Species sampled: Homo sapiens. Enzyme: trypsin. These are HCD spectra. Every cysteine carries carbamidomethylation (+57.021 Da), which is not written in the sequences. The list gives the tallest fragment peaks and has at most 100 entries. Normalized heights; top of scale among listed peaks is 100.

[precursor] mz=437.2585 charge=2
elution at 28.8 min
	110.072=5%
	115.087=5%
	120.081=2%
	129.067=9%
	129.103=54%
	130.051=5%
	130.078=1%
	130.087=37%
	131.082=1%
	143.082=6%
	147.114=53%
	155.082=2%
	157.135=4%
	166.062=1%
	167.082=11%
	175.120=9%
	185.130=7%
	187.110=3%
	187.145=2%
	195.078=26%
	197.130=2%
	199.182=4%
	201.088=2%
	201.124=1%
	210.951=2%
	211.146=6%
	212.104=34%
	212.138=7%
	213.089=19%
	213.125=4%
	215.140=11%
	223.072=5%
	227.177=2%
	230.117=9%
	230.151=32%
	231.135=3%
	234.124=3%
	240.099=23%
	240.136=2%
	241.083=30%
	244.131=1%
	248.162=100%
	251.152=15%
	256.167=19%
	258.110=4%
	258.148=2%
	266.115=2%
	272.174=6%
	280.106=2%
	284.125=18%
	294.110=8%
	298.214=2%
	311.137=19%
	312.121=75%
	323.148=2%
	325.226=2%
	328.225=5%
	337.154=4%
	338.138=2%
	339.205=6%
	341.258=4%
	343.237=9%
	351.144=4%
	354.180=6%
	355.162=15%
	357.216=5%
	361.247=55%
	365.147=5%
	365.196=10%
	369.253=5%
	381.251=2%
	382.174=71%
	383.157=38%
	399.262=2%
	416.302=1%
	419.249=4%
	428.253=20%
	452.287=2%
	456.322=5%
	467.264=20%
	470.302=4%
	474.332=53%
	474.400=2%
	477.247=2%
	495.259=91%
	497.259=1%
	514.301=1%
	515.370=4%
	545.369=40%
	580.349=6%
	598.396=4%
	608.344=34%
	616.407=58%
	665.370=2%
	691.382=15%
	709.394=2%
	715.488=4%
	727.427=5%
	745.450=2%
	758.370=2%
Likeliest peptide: QEAALLTK (99%)
PTMs: none | Calculated mass: 872.4967 Da | Mass error: +6.5 ppm | Bonds covered: 7 of 7 | Source protein: Multiple PDZ domain protein (MPDZ, O75970) | Position in protein: 533-540 | Observed mass: 872.502 Da | Order not fixed by the main ion series: none
Peak identities: 115.09 internal-AA-CO; 129.10 y1-H2O; 130.09 y1-NH3; 143.08 internal-AA; 147.11 y1; 157.14 internal-AL-CO; 185.13 internal-AL; 187.15 internal-LT-CO; 197.13 internal-LT-H2O; 199.18 internal-LL-CO; 201.09 internal-EA; 215.14 internal-LT; 227.18 internal-LL; 230.12 a2; 230.15 y2-H2O; 231.14 y2-NH3; 240.10 b2-H2O; 241.08 b2-NH3; 248.16 y2; 256.17 internal-AAL; 258.11 b2; 298.21 internal-ALL; 311.14 b3-H2O; 312.12 b3-NH3; 328.23 internal-LLT; 343.24 y3-H2O; 361.25 y3; 369.25 internal-AALL; 382.17 b4-H2O; 383.16 b4-NH3; 399.26 internal-ALLT; 428.25 parent-H2O++; 456.32 y4-H2O; 474.33 y4; 495.26 b5-H2O; 545.37 y5; 598.40 y6-H2O; 608.34 b6-H2O; 616.41 y6; 709.39 b7-H2O; 745.45 y7